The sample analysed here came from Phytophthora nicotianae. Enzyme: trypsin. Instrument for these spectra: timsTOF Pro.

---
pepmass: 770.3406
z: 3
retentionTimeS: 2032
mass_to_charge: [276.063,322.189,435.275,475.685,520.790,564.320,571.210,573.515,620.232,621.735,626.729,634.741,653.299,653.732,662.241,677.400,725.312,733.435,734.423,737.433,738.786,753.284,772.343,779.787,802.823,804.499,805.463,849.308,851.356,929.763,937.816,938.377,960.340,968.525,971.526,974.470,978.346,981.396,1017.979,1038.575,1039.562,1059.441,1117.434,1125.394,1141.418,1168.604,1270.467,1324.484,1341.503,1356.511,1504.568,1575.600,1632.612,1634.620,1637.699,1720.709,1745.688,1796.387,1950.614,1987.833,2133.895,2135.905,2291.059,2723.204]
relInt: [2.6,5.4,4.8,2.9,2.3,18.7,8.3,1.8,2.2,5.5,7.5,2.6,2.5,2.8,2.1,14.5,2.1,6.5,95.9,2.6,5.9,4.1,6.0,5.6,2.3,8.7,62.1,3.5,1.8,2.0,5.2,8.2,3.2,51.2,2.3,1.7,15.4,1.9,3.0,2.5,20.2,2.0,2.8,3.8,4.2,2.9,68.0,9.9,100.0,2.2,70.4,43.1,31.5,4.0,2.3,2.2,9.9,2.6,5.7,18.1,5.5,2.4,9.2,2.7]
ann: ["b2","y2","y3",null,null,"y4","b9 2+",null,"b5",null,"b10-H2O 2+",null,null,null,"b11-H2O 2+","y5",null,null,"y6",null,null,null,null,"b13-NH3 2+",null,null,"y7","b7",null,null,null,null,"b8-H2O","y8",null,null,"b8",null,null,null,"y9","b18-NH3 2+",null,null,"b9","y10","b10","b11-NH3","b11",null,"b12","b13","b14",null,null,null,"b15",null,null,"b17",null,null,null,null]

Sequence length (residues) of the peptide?
The peptide is 19 residues long.

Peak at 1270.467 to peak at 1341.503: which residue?
A residue mass of 71.037, that of alanine (A), matches the observed gap of 71.036.

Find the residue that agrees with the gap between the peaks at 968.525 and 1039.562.
The peaks are 71.037 apart, matching alanine (A) with residue mass 71.037.

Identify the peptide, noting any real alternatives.
DC(cam)SEKNDEYEAYAGLQ(deam)LFR
Estimated probability: 99%
Not ruled out: none found

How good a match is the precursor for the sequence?
Theory gives m/z 770.3391; the error is then +2.0 ppm.